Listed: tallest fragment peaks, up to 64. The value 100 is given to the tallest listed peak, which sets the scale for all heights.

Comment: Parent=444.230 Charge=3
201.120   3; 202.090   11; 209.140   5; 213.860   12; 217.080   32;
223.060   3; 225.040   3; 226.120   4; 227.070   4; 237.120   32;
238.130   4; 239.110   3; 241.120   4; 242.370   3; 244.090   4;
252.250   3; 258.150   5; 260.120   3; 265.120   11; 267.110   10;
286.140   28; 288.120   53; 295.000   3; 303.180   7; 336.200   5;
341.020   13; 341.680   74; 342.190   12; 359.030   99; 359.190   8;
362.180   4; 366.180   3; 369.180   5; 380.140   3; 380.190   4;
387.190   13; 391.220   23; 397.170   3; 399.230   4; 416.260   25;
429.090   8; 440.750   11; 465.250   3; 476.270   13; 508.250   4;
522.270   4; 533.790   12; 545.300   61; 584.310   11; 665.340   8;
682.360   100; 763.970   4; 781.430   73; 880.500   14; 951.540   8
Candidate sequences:
#1 YTDAVVHEIQR, 0.99
Modified residues: none
Molecular formula: C58H91N17O19
Intensity explained: 71%
Bond coverage: 9 of 10
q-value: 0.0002
Protein's organism: Rattus norvegicus
Neutral mass: 1329.668 Da
Termini: one end was not made by the enzyme
Ions assigned:
217.08,int. TD
237.12,a2
265.12,b2
267.11,int. HE
286.14,int. DAV
288.12,int. TDA
303.18,y2
336.20,int. VVH
341.68,y5²⁺
362.18,int. HEI-H2O
380.14,b3
380.19,int. HEI
391.22,y6²⁺
399.23,y3-NH3
416.26,y3
440.75,y7²⁺
476.27,y8²⁺
508.25,int. HEIQ
533.79,y9²⁺
545.30,y4
584.31,y10²⁺
665.34,y5-NH3
682.36,y5
781.43,y6
880.50,y7
951.54,y8

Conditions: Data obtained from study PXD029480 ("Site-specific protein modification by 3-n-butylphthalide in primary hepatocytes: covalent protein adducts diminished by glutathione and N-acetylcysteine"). The sample was taken from Rattus norvegicus. Protein cleavage by trypsin. The experiment used Q Exactive HF-X as its mass spectrometer.